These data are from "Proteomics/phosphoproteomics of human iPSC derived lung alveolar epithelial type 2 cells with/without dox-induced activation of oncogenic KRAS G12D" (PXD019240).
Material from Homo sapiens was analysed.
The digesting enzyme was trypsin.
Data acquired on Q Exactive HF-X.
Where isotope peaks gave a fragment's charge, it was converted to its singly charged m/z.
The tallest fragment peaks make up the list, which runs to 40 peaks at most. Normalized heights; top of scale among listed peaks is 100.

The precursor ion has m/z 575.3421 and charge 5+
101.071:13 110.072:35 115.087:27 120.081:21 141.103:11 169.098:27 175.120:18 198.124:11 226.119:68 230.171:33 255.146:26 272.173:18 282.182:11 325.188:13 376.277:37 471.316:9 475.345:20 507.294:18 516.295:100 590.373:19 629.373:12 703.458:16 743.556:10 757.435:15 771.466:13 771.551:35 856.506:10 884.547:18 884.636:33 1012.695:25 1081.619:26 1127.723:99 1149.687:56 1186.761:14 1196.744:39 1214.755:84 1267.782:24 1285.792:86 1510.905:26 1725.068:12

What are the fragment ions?
y4	516.295
b6	1127.723
b8	1285.792
b7	1214.755
internal PQ	226.119
b7-H2O	1196.744
b3	771.551
b4	884.636
whole tag	230.171
internal AP	169.098
y9	1081.619
y2-NH3	255.146
b10	1510.905
b5	1012.695
b8-H2O	1267.782
imm(F)	120.081
internal PQPAL	507.294
y2	272.173
y1	175.120
y6	757.435
a7	1186.761
internal PQV	325.188
imm(Q)	101.071
y5	629.373
internal PAL	282.182
internal PQ-CO	198.124
internal AP-CO	141.103
y7	856.506
a3	743.556

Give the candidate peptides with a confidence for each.
[TMT6plex]-K[TMT6plex]ALLQDSAPQPALPQVQIPFPR
Estimated probability: 99%

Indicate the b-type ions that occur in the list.
b3, b4, b5, b6, b7, b8 and b10.

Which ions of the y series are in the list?
y1, y2, y4, y5, y6, y7 and y9.

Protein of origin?
Mitotic deacetylase-associated SANT domain protein (MIDEAS, Q6PJG2), residues 323 to 344.

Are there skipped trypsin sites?
The missed-cleavage count is 1, with no cut after K1.